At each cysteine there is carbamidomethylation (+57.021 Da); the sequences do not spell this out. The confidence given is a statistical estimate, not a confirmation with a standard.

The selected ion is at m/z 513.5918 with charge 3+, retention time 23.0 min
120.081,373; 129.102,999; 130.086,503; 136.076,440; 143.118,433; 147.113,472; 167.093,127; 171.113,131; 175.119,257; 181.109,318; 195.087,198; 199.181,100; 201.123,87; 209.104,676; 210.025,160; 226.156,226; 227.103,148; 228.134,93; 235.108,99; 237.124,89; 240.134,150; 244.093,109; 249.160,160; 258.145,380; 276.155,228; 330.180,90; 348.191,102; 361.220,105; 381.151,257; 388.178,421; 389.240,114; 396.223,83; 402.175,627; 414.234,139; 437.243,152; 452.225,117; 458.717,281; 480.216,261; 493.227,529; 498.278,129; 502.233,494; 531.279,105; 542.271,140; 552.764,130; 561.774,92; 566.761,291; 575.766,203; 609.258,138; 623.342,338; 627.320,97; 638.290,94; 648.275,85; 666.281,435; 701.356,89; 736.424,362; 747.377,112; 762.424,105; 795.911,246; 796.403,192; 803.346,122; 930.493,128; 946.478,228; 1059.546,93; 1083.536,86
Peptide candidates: {"HAGDVEGHLSFLEK": "99%"}
Modifications: none
Chemical formula: C68H103N19O22
Monoisotopic mass: 1537.7525 Da
Backbone bonds with an ion: 12 of 13
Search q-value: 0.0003
Protein: Apolipoprotein A-IV (APOA4, P06727)
Position in protein: 332-345
Species: Homo sapiens
Neutral mass: 1537.754 Da
Peak labels:
120.081,373 = imm(F); 129.102,999 = y1-H2O; 130.086,503 = y1-NH3; 136.076,440 = unassigned; 143.118,433 = unassigned; 147.113,472 = y1; 167.093,127 = GH-CO internal; 171.113,131 = unassigned; 175.119,257 = unassigned; 181.109,318 = a2; 195.087,198 = GH internal; 199.181,100 = unassigned; 201.123,87 = LS internal; 209.104,676 = b2; 210.025,160 = unassigned; 226.156,226 = unassigned; 227.103,148 = unassigned; 228.134,93 = unassigned; 235.108,99 = SF internal; 237.124,89 = unassigned; 240.134,150 = unassigned; 244.093,109 = AGD internal; 249.160,160 = unassigned; 258.145,380 = y2-H2O; 276.155,228 = y2; 330.180,90 = LSF-H2O internal; 348.191,102 = LSF internal; 361.220,105 = unassigned; 381.151,257 = b4; 388.178,421 = unassigned; 389.240,114 = y3; 396.223,83 = unassigned; 402.175,627 = b8 2+; 414.234,139 = unassigned; 437.243,152 = y7 2+; 452.225,117 = a5; 458.717,281 = b9 2+; 480.216,261 = b5; 493.227,529 = b10-H2O 2+; 498.278,129 = unassigned; 502.233,494 = b10 2+; 531.279,105 = unassigned; 542.271,140 = unassigned; 552.764,130 = unassigned; 561.774,92 = unassigned; 566.761,291 = b11-H2O 2+; 575.766,203 = b11 2+; 609.258,138 = b6; 623.342,338 = y5; 627.320,97 = unassigned; 638.290,94 = a7; 648.275,85 = b7-H2O; 666.281,435 = b7; 701.356,89 = y13 2+; 736.424,362 = y6; 747.377,112 = unassigned; 762.424,105 = unassigned; 795.911,246 = unassigned; 796.403,192 = unassigned; 803.346,122 = b8; 930.493,128 = unassigned; 946.478,228 = unassigned; 1059.546,93 = y9; 1083.536,86 = unassigned

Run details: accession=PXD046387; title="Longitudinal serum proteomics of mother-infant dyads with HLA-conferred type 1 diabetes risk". Sample origin: Homo sapiens. Sample conditions: material: serum; clinical group: HLA-conferred type 1 diabetes risk; time: time of delivery. The peptides result from digestion with trypsin. Which instrument and fragmentation? Q Exactive HF and HCD.